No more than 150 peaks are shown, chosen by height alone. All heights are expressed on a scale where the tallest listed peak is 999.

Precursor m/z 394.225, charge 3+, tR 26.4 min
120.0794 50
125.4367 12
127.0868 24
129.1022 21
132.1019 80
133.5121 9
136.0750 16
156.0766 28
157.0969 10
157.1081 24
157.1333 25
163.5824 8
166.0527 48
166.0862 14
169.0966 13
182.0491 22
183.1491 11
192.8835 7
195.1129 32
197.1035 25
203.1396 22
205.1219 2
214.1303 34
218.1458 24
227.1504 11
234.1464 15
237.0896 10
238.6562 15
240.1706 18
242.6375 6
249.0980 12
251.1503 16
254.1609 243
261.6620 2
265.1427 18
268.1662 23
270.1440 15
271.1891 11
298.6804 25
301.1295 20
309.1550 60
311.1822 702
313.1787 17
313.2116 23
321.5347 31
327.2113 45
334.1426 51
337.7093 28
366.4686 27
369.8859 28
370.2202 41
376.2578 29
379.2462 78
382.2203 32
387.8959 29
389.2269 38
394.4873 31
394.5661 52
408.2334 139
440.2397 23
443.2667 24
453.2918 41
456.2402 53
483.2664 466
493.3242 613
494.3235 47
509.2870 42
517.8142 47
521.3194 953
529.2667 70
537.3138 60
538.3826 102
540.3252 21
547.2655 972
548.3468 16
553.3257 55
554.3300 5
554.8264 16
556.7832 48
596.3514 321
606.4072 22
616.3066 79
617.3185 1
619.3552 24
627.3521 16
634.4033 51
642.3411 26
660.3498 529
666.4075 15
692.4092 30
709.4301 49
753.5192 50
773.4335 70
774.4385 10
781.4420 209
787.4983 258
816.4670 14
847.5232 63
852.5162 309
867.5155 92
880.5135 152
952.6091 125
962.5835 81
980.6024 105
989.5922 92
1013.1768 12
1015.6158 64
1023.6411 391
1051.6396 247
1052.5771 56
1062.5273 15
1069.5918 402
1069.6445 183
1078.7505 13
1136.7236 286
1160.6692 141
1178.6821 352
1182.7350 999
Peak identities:
166.0527 → y1
237.0896 → y2
334.1426 → y3
547.2655 → y5
660.3498 → y6
773.4335 → y7
254.1609 → b2
311.1822 → b3
408.2334 → b4
521.3194 → b5
634.4033 → b6
847.5232 → b8
1015.6158 → b10
270.1440 → y3-CH4SO
483.2664 → y5-CH4SO
596.3514 → y6-CH4SO
709.4301 → y7-CH4SO
493.3242 → a5
606.4072 → a6
268.1662 → internal-GPL
327.2113 → internal-LGR
382.2203 → internal-GRPA
494.3235 → a5+i
774.4385 → y7+i
Interpretation: RPGPLLGRPAM[+15.9949] 99%
Calculated monoisotopic mass: 1179.6546 Da | Intensity explained: 46% | Backbone bonds with an ion: 8 of 10 | Protein match: TOX high mobility group box family member 2 (TOX2, Q96NM4) | Neutral mass: 1179.653 Da | Order not shown by the fragments: R1-P2, G7-R8

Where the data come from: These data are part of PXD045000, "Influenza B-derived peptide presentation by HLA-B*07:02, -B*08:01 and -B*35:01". Sample from Homo sapiens. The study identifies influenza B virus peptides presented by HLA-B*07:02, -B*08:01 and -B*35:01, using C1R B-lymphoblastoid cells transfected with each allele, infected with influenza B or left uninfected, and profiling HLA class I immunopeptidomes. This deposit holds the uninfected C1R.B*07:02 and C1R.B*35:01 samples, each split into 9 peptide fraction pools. Experimental condition: strain: C1R.B*07:02; material: B-lymphoblastoid cells; genotype: transfected with HLA-B*07:02; treatment: uninfected; extract: HLA class I peptides immunopurified with W6/32 antibody; fraction: pool 6. Sample preparation did not include digestion with a protease. Instrument used: Q Exactive.